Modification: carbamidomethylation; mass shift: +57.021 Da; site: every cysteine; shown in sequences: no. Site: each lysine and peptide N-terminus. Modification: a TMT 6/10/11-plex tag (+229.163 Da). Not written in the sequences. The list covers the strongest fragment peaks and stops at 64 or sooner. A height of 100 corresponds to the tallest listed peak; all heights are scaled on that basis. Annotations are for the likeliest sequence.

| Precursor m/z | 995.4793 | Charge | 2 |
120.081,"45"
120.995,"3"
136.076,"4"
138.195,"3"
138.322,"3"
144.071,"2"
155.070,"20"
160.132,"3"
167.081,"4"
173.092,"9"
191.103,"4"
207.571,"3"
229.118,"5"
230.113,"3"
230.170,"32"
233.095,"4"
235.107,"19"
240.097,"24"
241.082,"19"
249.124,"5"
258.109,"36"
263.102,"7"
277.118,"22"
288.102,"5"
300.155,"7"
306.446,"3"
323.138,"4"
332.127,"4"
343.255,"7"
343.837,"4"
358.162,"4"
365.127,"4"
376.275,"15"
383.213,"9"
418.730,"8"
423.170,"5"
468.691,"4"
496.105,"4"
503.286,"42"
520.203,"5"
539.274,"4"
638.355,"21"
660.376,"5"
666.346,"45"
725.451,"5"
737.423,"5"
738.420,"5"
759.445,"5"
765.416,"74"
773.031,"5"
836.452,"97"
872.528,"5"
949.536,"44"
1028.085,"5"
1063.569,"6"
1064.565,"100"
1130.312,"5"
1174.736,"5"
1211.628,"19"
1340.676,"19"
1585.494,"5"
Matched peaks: {"b7": 1064.565, "b5": 836.452, "b4": 765.416, "b3": 666.346, "F immonium": 120.081, "b6": 949.536, "b2": 503.286, "EQ internal": 258.109, "tag ion": 230.170, "EQ-H2O internal": 240.097, "FE internal": 277.118, "a3": 638.355, "b9": 1340.676, "b8": 1211.628, "DF-CO internal": 235.107, "y2-H2O": 173.092, "DF internal": 263.102, "b1": 343.255, "ALD internal": 300.155, "a4": 737.423, "DFEQ internal": 520.203, "CYV internal": 423.170, "LD internal": 229.118, "FE-CO internal": 249.124, "Y immonium": 136.076, "y2": 191.103, "EMA internal": 332.127, "EQ-CO internal": 230.113}
Sequences that fit: {"LCYVALDFEQEMATA": "99%"}
PTMs: only the fixed ones
Elemental formula: C85[13C]4H137N18[15N]O28S2
Theoretical neutral mass: 1988.9426 Da
Peptide ends: one end was not made by the enzyme
Order not fixed by the main ion series: Q10-A13, T14-A15

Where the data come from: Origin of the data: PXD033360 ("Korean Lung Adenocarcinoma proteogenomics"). The sample was prepared from Homo sapiens. The sample: material: lung tissue; clinical group: never-smoker lung adenocarcinoma without EGFR or ALK alteration; extract: tryptic peptides, high-pH reversed-phase fraction, global proteome; fraction: 16. The enzyme used for digestion was trypsin. Instrument: Q Exactive; fragmentation: HCD.